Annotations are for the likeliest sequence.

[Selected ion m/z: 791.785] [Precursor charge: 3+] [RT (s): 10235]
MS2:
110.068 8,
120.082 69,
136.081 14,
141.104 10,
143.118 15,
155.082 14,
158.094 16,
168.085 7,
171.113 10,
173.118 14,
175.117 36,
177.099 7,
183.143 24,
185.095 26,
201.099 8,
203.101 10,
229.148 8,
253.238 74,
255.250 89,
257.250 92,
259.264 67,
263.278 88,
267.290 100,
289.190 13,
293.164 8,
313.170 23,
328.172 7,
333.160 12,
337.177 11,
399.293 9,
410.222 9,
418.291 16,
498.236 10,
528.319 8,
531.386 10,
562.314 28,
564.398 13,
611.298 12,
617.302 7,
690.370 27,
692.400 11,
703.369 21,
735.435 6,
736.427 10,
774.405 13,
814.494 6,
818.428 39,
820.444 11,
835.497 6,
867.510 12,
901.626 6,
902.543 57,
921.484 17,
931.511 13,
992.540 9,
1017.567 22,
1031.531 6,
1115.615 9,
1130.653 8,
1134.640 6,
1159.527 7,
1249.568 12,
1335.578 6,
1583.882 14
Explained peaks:
* 175.117 = y1
* 902.543 = y8
* 1017.567 = y9
* 1130.653 = y10
* 562.314 = b2
* 690.370 = b3
* 818.428 = b4
* 931.511 = b5
* 158.094 = y1-NH3
* 120.082 = imm(F)
What it could be: {"[TMTpro]-EQQQLLAQLDPSLVAFLR": "90%"}
Molecular formula: C101[13C]7H178N26[15N]2O31 | Cleavages seen: 8 of 17 | Source protein: RNA polymerase II associated protein 1 (Rpap1, A0A8C2M462) | Protein positions: 246-263 | Observed mass: 2372.333 Da | Stretches of unproven order: E1-Q2, L6-Q8, P11-L17

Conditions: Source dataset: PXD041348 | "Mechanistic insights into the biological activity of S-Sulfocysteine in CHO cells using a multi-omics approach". This sample is of Cricetulus griseus origin. Recorded for this sample: run type: fraction series; strain: CHO-K1 GS; material: cells; extract: tryptic peptides, high pH reversed-phase fraction; fraction: fraction 3. Proteins were subjected to digestion with trypsin. Instrument | timsTOF Pro.